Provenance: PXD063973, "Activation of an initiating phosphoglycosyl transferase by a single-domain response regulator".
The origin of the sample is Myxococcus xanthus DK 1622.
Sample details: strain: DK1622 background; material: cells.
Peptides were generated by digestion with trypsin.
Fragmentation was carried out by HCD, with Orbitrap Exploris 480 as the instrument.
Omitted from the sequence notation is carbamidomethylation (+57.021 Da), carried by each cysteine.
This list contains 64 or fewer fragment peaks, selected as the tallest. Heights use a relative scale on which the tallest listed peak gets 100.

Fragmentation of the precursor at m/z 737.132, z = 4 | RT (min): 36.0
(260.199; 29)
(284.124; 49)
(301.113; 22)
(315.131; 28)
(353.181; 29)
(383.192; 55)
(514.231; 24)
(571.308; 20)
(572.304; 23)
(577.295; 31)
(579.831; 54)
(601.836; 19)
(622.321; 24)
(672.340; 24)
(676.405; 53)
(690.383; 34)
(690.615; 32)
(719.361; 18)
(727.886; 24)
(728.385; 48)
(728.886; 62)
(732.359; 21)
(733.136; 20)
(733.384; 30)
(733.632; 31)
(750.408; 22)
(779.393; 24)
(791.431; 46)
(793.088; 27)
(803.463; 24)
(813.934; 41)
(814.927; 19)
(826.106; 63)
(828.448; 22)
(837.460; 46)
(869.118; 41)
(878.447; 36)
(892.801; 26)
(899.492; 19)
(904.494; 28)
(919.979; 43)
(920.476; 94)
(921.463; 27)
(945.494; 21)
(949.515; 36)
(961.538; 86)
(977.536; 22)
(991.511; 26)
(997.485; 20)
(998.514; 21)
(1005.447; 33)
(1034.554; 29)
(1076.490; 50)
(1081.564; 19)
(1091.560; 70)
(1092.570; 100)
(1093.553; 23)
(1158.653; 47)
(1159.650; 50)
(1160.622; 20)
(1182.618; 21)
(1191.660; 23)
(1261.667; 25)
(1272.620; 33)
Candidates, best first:
* YVHYVNNADPVPTLTGLGGSVDPTAFLK 90%
Mods: none
Chemical formula: C135H205N33O41
Backbone bonds with an ion: 9 of 27
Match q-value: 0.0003
Taxon: Myxococcus xanthus
Measured neutral mass: 2944.499 Da
Ion assignments: 260.199 is y2+, 676.405 is y6+, 791.431 is y7+, 828.448 is y17-H2O++, 837.460 is y17++, 977.536 is y9+, 1034.554 is y10+, 1076.490 is b9+, 1091.560 is y11+, 1261.667 is y13+, 1272.620 is b11+